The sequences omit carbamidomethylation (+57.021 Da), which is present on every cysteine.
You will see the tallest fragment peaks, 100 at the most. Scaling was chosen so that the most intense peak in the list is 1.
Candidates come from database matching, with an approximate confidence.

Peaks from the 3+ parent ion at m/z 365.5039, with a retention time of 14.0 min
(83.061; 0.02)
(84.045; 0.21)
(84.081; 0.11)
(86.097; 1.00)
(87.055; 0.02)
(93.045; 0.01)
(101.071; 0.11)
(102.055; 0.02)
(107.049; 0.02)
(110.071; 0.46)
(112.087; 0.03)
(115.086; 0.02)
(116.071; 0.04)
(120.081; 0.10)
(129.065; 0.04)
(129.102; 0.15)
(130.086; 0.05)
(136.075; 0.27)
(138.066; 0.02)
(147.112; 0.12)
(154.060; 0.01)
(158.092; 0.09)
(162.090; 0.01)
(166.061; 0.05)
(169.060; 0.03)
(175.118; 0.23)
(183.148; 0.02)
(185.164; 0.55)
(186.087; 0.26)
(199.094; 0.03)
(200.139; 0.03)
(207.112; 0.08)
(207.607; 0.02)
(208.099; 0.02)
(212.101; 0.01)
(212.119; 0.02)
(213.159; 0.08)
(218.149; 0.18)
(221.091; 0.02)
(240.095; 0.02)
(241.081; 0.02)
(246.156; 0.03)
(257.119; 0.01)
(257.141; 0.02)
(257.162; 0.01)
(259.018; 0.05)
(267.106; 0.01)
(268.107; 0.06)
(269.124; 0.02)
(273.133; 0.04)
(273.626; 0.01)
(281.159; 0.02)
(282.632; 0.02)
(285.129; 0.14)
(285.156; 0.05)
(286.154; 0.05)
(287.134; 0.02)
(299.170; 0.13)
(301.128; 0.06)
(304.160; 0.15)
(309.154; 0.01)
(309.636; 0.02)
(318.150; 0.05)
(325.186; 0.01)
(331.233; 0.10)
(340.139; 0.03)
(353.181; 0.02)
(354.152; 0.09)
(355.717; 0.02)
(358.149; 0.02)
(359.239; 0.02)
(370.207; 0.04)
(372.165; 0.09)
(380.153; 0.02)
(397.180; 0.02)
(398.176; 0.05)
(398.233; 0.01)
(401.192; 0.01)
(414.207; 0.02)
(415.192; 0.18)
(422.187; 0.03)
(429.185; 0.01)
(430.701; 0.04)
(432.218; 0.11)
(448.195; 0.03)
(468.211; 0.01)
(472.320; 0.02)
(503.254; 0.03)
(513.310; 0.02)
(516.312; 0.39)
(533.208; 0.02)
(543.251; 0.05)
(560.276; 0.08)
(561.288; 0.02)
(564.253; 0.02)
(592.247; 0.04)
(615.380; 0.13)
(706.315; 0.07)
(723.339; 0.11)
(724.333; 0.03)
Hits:
1) SFHYGAQER [secure, 99%]
Precursor mass error: -3.9 ppm | Matched intensity: 37% | Bonds covered: 7 of 8 | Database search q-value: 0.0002 | From protein: DUF5666 domain-containing protein (NITMOv2_4586, A0A0K2GJD1) | Species: Nitrospira moscoviensis | Measured neutral mass: 1093.490 Da
Annotated peaks:
- 110.071: imm. H
- 136.075: imm. Y
- 175.118: y1
- 84.045: imm. E-H2O
- 415.192: y3-NH3
- 304.160: y2
- 432.218: y3
- 723.339: y6
- 101.071: imm. Q
- 120.081: imm. F
- 158.092: y1-NH3
- 372.165: b3
- 354.152: b3-H2O
- 560.276: y5
- 207.112: a2
- 706.315: y6-NH3
- 543.251: y5-NH3
- 430.701: y7 2+
- 592.247: b5
- 112.087: imm. R-NH3
- 503.254: y4
- 422.187: y7-NH3 2+
- 448.195: int FHY
- 102.055: imm. E
- 414.207: y3-H2O
- 207.607: y3-H2O 2+
- 564.253: a5
- 208.099: y3-NH3 2+
- 287.134: y2-NH3
- 358.149: int HYG
- 429.185: int HYGA

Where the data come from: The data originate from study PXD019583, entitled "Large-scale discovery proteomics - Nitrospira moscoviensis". Origin (species): Nitrospira moscoviensis. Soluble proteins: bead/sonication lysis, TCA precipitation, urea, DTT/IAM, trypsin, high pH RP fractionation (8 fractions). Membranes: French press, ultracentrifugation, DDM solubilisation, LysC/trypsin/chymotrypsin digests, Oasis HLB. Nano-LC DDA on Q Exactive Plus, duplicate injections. Experimental condition: run type: fraction series; strain: M-1; genome: NZ_CP011801.1; material: cells; medium: NOB mineral salts medium with nitrite; setting: membrane bioreactor, steady state; extract: soluble protein fraction, high pH reversed-phase fractionated; fraction: high pH fraction 3. Protein digestion was performed with trypsin.